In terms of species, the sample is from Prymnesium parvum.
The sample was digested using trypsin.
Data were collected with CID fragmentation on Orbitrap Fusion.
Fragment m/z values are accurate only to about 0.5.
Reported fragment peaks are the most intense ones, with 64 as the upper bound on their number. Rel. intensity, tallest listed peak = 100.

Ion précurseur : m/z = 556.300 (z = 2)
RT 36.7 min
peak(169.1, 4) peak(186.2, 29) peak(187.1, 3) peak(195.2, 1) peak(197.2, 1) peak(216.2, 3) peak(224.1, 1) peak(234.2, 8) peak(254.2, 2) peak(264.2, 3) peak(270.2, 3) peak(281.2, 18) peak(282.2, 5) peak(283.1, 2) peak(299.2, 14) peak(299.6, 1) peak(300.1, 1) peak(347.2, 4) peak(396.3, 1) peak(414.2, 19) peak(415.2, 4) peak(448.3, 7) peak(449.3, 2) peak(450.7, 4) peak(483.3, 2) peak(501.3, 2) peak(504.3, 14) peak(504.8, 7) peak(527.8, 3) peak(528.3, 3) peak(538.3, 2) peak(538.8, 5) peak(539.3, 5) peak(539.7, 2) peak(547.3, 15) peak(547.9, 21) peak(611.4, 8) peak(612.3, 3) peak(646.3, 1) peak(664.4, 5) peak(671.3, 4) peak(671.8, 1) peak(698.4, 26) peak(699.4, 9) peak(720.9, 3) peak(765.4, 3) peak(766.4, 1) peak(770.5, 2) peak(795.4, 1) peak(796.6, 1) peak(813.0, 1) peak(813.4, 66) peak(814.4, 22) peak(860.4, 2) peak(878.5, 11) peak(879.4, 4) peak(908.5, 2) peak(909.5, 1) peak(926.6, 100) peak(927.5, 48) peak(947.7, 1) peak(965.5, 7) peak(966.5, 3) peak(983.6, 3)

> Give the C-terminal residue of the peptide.
K (lysine).

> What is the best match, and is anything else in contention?
GKLDSYTLSK
How sure: confident, 99%

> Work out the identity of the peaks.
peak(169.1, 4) [b2-17] peak(186.2, 29) [b2] peak(187.1, 3) [unassigned] peak(195.2, 1) [unassigned] peak(197.2, 1) [unassigned] peak(216.2, 3) [y2-18] peak(224.1, 1) [unassigned] peak(234.2, 8) [y2] peak(254.2, 2) [unassigned] peak(264.2, 3) [unassigned] peak(270.2, 3) [unassigned] peak(281.2, 18) [b3-18] peak(282.2, 5) [unassigned] peak(283.1, 2) [unassigned] peak(299.2, 14) [b3] peak(299.6, 1) [unassigned] peak(300.1, 1) [unassigned] peak(347.2, 4) [y3] peak(396.3, 1) [b4-18] peak(414.2, 19) [b4] peak(415.2, 4) [b4 isotope] peak(448.3, 7) [y4] peak(449.3, 2) [y4 isotope] peak(450.7, 4) [unassigned] peak(483.3, 2) [unassigned] peak(501.3, 2) [b5] peak(504.3, 14) [unassigned] peak(504.8, 7) [unassigned] peak(527.8, 3) [y9^2] peak(528.3, 3) [unassigned] peak(538.3, 2) [unassigned] peak(538.8, 5) [unassigned] peak(539.3, 5) [unassigned] peak(539.7, 2) [unassigned] peak(547.3, 15) [p-18^2] peak(547.9, 21) [unassigned] peak(611.4, 8) [y5] peak(612.3, 3) [y5 isotope] peak(646.3, 1) [unassigned] peak(664.4, 5) [b6] peak(671.3, 4) [unassigned] peak(671.8, 1) [unassigned] peak(698.4, 26) [y6] peak(699.4, 9) [y6 isotope] peak(720.9, 3) [unassigned] peak(765.4, 3) [b7] peak(766.4, 1) [b7 isotope] peak(770.5, 2) [unassigned] peak(795.4, 1) [unassigned] peak(796.6, 1) [unassigned] peak(813.0, 1) [unassigned] peak(813.4, 66) [y7] peak(814.4, 22) [y7 isotope] peak(860.4, 2) [b8-18] peak(878.5, 11) [b8] peak(879.4, 4) [b8 isotope] peak(908.5, 2) [y8-18] peak(909.5, 1) [unassigned] peak(926.6, 100) [y8] peak(927.5, 48) [y8 isotope] peak(947.7, 1) [unassigned] peak(965.5, 7) [b9] peak(966.5, 3) [b9 isotope] peak(983.6, 3) [unassigned]

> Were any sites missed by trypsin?
Yes, 1: after K2.